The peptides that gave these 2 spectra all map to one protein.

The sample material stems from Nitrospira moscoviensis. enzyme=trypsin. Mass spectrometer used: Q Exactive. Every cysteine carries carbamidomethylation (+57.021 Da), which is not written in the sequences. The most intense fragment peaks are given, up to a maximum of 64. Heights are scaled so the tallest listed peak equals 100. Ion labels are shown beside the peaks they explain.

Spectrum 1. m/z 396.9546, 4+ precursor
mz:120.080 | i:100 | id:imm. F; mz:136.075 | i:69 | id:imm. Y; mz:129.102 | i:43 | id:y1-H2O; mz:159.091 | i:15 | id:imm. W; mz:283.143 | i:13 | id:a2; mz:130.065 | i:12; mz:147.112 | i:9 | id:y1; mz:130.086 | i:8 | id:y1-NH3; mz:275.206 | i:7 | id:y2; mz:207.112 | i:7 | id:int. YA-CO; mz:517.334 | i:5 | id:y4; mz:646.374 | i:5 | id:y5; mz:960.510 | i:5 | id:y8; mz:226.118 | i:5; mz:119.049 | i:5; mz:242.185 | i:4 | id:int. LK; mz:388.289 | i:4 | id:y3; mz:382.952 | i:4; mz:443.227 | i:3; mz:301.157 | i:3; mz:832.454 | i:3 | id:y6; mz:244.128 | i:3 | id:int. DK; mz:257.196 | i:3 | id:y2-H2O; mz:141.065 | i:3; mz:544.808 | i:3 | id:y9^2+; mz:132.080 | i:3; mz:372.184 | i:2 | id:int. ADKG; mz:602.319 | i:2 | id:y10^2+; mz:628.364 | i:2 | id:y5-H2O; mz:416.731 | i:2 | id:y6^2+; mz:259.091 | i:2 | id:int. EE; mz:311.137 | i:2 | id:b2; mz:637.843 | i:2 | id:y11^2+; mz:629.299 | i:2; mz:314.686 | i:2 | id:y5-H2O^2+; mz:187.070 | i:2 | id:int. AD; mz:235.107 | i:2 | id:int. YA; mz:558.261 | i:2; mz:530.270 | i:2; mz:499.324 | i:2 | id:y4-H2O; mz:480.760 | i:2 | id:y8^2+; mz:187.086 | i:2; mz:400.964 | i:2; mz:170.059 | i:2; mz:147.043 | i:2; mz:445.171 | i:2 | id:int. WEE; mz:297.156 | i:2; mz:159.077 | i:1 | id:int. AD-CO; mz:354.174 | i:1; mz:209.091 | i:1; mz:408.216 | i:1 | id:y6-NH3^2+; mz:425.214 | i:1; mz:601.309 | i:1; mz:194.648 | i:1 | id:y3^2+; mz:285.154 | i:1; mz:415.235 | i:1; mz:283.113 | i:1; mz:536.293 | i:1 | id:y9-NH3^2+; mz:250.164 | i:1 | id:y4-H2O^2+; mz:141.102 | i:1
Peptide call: FYADKGAWEELKK [0.99]

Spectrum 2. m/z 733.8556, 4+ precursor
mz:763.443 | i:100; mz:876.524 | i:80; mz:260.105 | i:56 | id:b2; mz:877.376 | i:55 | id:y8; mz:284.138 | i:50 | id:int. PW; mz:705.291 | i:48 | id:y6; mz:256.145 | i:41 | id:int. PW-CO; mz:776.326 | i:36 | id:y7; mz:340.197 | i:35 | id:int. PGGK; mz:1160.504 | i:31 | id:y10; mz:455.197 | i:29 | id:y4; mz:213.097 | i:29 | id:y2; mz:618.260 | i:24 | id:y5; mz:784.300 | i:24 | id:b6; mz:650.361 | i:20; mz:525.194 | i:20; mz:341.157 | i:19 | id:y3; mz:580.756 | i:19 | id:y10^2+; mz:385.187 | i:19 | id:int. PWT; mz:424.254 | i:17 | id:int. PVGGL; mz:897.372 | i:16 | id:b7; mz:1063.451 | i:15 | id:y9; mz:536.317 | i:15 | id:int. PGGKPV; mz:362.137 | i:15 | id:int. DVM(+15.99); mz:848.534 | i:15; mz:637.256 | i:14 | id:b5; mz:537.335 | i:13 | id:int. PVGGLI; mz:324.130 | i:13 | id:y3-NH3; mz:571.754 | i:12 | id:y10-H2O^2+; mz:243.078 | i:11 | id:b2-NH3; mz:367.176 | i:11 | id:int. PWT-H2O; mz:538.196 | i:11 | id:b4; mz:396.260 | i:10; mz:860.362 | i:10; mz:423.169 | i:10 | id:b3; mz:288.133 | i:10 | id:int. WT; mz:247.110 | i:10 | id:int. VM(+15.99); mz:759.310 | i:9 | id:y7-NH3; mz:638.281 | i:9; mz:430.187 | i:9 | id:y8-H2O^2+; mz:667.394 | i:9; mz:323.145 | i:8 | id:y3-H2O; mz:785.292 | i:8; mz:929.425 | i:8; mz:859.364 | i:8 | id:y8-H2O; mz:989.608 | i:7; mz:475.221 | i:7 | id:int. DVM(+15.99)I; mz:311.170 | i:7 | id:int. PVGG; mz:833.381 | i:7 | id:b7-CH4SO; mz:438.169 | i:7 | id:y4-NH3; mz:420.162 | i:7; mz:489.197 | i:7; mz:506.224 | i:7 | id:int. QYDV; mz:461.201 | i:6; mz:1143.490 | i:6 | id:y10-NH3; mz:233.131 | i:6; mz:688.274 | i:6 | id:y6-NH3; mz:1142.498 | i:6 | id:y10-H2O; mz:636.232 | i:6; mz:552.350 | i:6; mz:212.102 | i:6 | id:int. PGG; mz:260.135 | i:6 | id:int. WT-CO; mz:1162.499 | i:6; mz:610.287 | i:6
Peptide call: MQYDVM(+15.99)IPGGKPVGGLIPWTASYNQGH [0.99]

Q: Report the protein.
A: Uncharacterized protein (NITMOv2_4475, A0A0K2GIZ3).

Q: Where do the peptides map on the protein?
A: FYADKGAWEELKK (87-99), MQYDVMIPGGKPVGGLIPWTASYNQGH (192-218).

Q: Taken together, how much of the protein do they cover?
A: Sequence coverage is 18% (40 of 218 residues).